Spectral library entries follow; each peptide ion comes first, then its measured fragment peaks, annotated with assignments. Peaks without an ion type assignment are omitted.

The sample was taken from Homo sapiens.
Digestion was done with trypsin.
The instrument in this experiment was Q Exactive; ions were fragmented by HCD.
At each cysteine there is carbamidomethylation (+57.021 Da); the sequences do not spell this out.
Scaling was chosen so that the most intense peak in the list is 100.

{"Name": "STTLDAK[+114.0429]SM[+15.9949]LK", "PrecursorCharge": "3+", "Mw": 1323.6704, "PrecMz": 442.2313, "mass": [129.103, 130.087, 147.113, 161.092, 171.077, 189.087, 260.197, 272.124, 330.166, 404.225, 407.233, 429.209, 430.267, 476.256, 494.266, 736.406, 743.442, 807.441, 858.467, 922.469], "intensity": [63, 44, 49, 100, 27, 66, 19, 25, 22, 18, 19, 14, 47, 11, 90, 11, 10, 15, 33, 44], "ion": ["y1-H2O", "y1-NH3", "y1", "a2", "b2-H2O", "b2", "y2", "b3-H2O", "TLD internal", "y6^2+", "y3", "DAK[+114.0429] internal", "y4-CH4SO", "y4-H2O", "y4", "y5", "y6-CH4SO", "y6", "y7-CH4SO", "y7"]}
Confidence in the match: near certain, 99%

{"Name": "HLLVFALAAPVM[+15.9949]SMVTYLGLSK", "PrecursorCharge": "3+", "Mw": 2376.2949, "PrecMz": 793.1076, "mass": [110.072, 120.081, 129.103, 130.087, 136.076, 143.118, 147.113, 169.097, 169.134, 171.113, 173.129, 185.129, 197.129, 199.181, 201.123, 216.134, 223.156, 227.175, 234.145, 235.075, 240.134, 251.151, 341.208, 344.165, 346.225, 347.230, 364.234, 397.751, 404.252, 431.198, 433.270, 463.304, 468.788, 517.336, 562.239, 610.373, 680.402, 681.410, 721.375, 721.876, 781.446, 865.532, 880.518, 936.571, 1011.555, 1098.586, 1181.622, 1245.625, 1377.745, 1441.742, 1442.744], "intensity": [37, 50, 24, 15, 48, 11, 25, 12, 68, 10, 12, 10, 48, 11, 16, 9, 13, 8, 39, 11, 7, 27, 32, 59, 14, 14, 12, 31, 43, 14, 34, 21, 9, 19, 7, 19, 18, 100, 16, 18, 40, 45, 31, 56, 9, 26, 18, 17, 10, 8, 10], "ion": ["imm(H)", "imm(F)", "y1-H2O", "y1-NH3", "imm(Y)", "LG-CO internal", "y1", "AP internal", "PV-CO internal", "LG internal", "VT-CO internal", "AL internal", "PV internal", "LL-CO internal", "VT internal", "y2-H2O", "a2", "LL internal", "y2", "M[+15.9949]S internal", "AAP internal", "b2", "b6^2+", "PVM[+15.9949] internal", "b3-H2O", "y3", "b3", "b7^2+", "y4", "PVM[+15.9949]S internal", "b8^2+", "b4", "b9^2+", "y5", "PVM[+15.9949]SM internal", "b5", "y6", "b6", "y13^2+", "y13^2+ isotope", "y7", "b8", "y8", "b9", "y9", "y10", "y11-CH4SO", "y11", "y13-CH4SO", "y13", "y13 isotope"]}
Confidence in the match: near certain, 99%

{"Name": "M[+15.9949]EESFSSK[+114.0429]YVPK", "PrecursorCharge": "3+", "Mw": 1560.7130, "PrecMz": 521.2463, "mass": [101.108, 102.056, 120.081, 129.103, 130.087, 136.076, 147.113, 197.129, 207.113, 213.087, 226.155, 235.108, 244.166, 249.089, 259.076, 277.086, 342.130, 343.235, 406.129, 429.163, 475.151, 493.161, 505.277, 506.300, 835.469, 922.503], "intensity": [5, 7, 43, 36, 14, 26, 31, 6, 7, 3, 21, 4, 100, 6, 6, 12, 7, 9, 10, 4, 4, 5, 7, 10, 3, 4], "ion": ["imm(K)", "imm(E)", "imm(F)", "y1-H2O", "y1-NH3", "imm(Y)", "y1", "VP internal", "SF-CO internal", "b2-CH4SO", "y2-H2O", "SF internal", "y2", "a2", "b2-H2O", "b2", "b3-CH4SO", "y3", "b3", "b4-CH4SO", "b4-H2O", "b4", "K[+114.0429]YV internal", "y4", "y6", "y7"]}
Confidence in the match: near certain, 99%